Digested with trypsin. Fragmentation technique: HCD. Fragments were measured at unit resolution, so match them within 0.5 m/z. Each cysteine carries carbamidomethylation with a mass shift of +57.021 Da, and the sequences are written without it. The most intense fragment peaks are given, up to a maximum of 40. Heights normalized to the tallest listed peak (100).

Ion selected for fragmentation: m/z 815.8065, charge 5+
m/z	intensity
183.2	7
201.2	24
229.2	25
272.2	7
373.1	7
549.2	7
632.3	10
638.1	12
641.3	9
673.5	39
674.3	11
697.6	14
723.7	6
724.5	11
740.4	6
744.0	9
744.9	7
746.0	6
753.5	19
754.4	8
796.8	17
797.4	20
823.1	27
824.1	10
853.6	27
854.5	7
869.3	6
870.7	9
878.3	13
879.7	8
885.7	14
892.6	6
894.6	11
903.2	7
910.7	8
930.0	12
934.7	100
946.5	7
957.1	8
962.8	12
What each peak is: 201.2 (a(2)), 229.2 (b(2)), 272.2 (y(2)), 373.1 (y(3)), 641.3 (y(5)), 673.5 (y(11) 2+), 697.6 (y(18) 3+), 740.4 (y(6)), 753.5 (y(12) 2+), 796.8 (y(21) 3+ or y(13) 2+), 853.6 (y(14) 2+), 869.3 (y(7)), 894.6 (b(17) 2+), 903.2 (y(15) 2+), 946.5 (y(16) 2+), 962.8 (y(26) 3+)
Call: EVLPASPRPDQSRPTGVPTPTSVLSCPSYEEVMHTPR (90%)
PTMs: only the fixed ones | Molecular formula: C175H280N50O58S2 | Precursor error: +0.5 ppm | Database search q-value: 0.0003 | Precursor neutral mass: 4073.996 Da